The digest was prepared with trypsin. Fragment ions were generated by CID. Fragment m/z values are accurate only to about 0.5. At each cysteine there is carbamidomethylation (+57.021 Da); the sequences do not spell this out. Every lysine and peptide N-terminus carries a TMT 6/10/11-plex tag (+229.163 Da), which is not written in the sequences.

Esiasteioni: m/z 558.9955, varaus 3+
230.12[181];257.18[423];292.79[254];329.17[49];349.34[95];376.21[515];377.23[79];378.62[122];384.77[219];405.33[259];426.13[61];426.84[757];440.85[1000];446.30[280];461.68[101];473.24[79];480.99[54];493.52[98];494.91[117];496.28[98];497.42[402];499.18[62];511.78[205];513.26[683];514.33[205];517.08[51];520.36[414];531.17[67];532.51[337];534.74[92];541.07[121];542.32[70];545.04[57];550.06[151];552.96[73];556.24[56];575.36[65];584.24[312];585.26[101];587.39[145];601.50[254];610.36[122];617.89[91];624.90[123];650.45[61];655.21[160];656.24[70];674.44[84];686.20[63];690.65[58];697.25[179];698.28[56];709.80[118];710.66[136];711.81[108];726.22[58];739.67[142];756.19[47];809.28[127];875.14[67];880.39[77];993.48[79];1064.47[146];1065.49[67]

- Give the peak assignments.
  376.21 y1; 513.26 y2; 257.18 y2++; 584.24 y3; 292.79 y3++; 697.25 y4; 349.34 y4++; 384.77 y5++; 329.17 b1; 499.18 b3; 556.24 b4; 655.21 b5; 726.22 b6; 650.45 b11++; 496.28 y2-NH3; 426.13 y6-H3PO4++; 461.68 y7-H3PO4++; 575.36 y10-H3PO4++; 405.33 b7-H3PO4++; 880.39 b8-H3PO4; 440.85 b8-H3PO4++; 993.48 b9-H3PO4; 497.42 b9-H3PO4++; 1064.47 b10-H3PO4; 601.50 b11-H3PO4++; 552.96 p-H2O+++; 377.23 y1 isotope; 514.33 y2 isotope; 585.26 y3 isotope; 656.24 b5 isotope; 698.28 y4 isotope; 1065.49 b10-H3PO4 isotope

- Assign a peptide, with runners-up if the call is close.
  * VVAGVAT(ph)ALAHK (very high, 99%)